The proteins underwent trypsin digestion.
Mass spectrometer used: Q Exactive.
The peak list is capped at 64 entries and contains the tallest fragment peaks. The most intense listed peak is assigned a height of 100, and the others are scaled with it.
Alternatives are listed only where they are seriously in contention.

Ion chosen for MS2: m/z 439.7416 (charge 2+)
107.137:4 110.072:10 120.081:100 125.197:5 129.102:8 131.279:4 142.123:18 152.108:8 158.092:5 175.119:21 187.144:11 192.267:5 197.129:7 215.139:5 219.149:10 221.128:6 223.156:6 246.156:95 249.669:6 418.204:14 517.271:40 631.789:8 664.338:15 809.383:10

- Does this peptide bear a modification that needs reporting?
  No modifications to list.

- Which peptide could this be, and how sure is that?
  LTFVGDAR (firm)

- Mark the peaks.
  120.081 [F immonium] | 158.092 [y1-NH3+] | 175.119 [y1+] | 187.144 [a2+] | 197.129 [b2-H2O+] | 215.139 [b2+] | 246.156 [y2+] | 418.204 [y4+] | 517.271 [y5+] | 664.338 [y6+]

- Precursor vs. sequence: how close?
  Against the calculated m/z of 439.7402, the error is +3.3 ppm.

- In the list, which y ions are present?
  y1, y2, y4, y5 and y6.

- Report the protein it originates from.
  Ornithine carbamoyltransferase (HMPREF9195_01151, A0AA87TEX5, Treponema medium), residues 158 to 165.

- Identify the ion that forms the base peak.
  The signal at m/z 120.081 corresponds to F immonium, namely the immonium ion of phenylalanine.